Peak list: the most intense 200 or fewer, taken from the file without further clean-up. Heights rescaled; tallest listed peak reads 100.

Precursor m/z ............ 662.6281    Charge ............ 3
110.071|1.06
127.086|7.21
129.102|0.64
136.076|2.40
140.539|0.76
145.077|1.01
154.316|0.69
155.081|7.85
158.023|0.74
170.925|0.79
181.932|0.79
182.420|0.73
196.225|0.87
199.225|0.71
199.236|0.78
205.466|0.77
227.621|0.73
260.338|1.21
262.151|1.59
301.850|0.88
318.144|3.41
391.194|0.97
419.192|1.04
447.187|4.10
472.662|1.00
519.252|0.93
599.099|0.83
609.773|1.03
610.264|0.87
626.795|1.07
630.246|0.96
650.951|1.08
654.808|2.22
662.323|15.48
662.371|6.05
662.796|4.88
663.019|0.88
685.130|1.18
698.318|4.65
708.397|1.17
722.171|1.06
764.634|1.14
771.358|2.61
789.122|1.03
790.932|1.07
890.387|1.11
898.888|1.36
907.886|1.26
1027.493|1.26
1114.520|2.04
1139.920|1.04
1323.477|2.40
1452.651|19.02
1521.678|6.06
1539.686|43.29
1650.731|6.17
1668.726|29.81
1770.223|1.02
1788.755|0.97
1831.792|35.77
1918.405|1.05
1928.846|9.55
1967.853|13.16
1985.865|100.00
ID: GPYESGSGHSSGLGH(cam)QESR
Match probability: 0.50
Other possibilities: GPYESGSGHSSGLGHQE(cam)SR, probability 0.20
Too few site-determining ions to place the modification firmly.
Precursor neutral mass: 1984.862 Da
Assigned peaks for the leading candidate:
262.151	y2
391.194	y3
519.252	y4
1027.493	y9
1114.520	y10
654.808	y12^2
698.318	y13^2
1452.651	y14
1539.686	y15
1668.726	y16
1831.792	y17
1928.846	y18
155.081	b2
318.144	b3
447.187	b4
1521.678	y15-H2O
1650.731	y16-H2O
907.886	y17-NH3^2
127.086	a2
419.192	a4
1985.865	prec
110.071	imm. H
136.076	imm. Y

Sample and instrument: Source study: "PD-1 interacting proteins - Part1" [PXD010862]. Source organism: Mus musculus. Conditions of this sample: material: CD4+ effector T cells; extract: Strep-Tactin affinity purification of PD-1 complexes. Proteolytic enzyme: trypsin. The data come from Orbitrap Fusion Lumos. Multiply charged fragments may be listed at their singly charged m/z, since the data were charge-deconvoluted.